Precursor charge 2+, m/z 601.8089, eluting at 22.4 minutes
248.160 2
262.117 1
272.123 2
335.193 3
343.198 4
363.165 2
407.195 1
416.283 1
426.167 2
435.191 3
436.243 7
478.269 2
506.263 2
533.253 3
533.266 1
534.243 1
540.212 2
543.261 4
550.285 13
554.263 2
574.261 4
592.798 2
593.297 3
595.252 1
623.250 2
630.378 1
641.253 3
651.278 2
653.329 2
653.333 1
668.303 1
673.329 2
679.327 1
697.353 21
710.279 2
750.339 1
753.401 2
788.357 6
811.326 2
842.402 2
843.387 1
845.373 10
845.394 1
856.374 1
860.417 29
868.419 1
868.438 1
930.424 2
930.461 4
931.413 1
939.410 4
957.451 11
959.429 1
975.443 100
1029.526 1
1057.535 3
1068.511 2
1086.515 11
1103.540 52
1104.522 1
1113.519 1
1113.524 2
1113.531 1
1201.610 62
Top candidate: VKDYFNTSTK (almost certain)
Mods: none
Elemental formula: C54H83N13O18
Theoretical neutral mass: 1201.5979 Da
Precursor mass error: +4.4 ppm
Share of listed intensity explained: 63%
Backbone bonds with an ion: 8 of 9
Protein's organism: Chryseobacterium nematophagum
Precursor neutral mass: 1201.603 Da
Order not fixed by the main ion series: T9-K10
Interpreted peaks:
248.160 2 y2
262.117 1 internal-FN
272.123 2 ?
335.193 3 y3
343.198 4 b3
363.165 2 internal-FNT
407.195 1 internal-KDY
416.283 1 ?
426.167 2 internal-DYF
435.191 3 ?
436.243 7 y4
478.269 2 a4
506.263 2 b4
533.253 3 y5-NH3
533.266 1 ?
534.243 1 ?
540.212 2 internal-DYFN
543.261 4 ?
550.285 13 y5
554.263 2 internal-KDYF
574.261 4 ?
592.798 2 precursor-H2O^2
593.297 3 precursor-NH3^2
595.252 1 ?
623.250 2 ?
630.378 1 ?
641.253 3 ?
651.278 2 ?
653.329 2 b5
653.333 1 ?
668.303 1 ?
673.329 2 ?
679.327 1 ?
697.353 21 y6
710.279 2 ?
750.339 1 ?
753.401 2 ?
788.357 6 ?
811.326 2 ?
842.402 2 y7-H2O
843.387 1 y7-NH3
845.373 10 ?
845.394 1 ?
856.374 1 ?
860.417 29 y7
868.419 1 b7
868.438 1 ?
930.424 2 ?
930.461 4 ?
931.413 1 ?
939.410 4 ?
957.451 11 ?
959.429 1 ?
975.443 100 y8
1029.526 1 ?
1057.535 3 ?
1068.511 2 ?
1086.515 11 y9-NH3
1103.540 52 y9
1104.522 1 ?
1113.519 1 ?
1113.524 2 ?
1113.531 1 ?
1201.610 62 ?
Another precursor seems to contribute: SRASGDVDGLVK, 2+, precursor 602.32. Ions: b6 574.261, b7 673.329, b8 788.357, b9 845.373, b11 1057.535

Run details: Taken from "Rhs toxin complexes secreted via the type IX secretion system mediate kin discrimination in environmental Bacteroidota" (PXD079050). Sample: Chryseobacterium nematophagum. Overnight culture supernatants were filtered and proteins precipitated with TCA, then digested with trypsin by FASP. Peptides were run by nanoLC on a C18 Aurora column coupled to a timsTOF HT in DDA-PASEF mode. Experimental condition: material: culture supernatant (secreted proteins); time: overnight culture; extract: TCA precipitation. For digestion, trypsin was used. What were the spectra measured on? timsTOF HT.